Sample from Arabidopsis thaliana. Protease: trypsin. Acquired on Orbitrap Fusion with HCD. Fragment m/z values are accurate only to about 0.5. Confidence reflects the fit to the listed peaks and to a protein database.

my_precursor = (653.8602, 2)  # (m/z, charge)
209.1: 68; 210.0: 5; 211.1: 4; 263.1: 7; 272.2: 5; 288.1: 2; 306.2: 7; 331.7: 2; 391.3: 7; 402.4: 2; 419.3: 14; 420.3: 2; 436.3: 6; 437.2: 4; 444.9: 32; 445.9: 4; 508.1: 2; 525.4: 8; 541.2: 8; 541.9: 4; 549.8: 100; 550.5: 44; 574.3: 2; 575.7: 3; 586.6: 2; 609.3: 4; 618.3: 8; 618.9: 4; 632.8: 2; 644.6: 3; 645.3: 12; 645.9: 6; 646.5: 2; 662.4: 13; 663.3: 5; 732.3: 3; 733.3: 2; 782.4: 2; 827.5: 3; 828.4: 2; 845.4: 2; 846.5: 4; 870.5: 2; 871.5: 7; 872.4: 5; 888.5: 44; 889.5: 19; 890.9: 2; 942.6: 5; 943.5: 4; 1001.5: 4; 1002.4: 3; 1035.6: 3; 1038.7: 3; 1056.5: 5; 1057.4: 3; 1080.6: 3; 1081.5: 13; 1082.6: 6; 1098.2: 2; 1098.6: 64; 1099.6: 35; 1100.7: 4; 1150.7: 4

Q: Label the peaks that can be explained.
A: 209.1 (b2); 272.2 (y2); 306.2 (b3); 391.3 (a4); 419.3 (b4); 420.3 (b4 13C); 444.9 (y7++); 525.4 (y4); 549.8 (y9++); 618.3 (y10++); 662.4 (y5); 663.3 (y5 13C); 782.4 (b7); 870.5 (y7-H2O); 871.5 (y7-NH3); 872.4 (y7-NH3 13C); 888.5 (y7); 889.5 (y7 13C); 1001.5 (y8); 1035.6 (b9); 1080.6 (y9-H2O); 1081.5 (y9-NH3); 1082.6 (y9-NH3 13C); 1098.6 (y9); 1099.6 (y9 13C)

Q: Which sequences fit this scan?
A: AHPIPEHPRPR [confident, 99%]

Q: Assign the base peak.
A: m/z 549.8, ion y9++, the last 9 residues (PIPEHPRPR), charge 2+.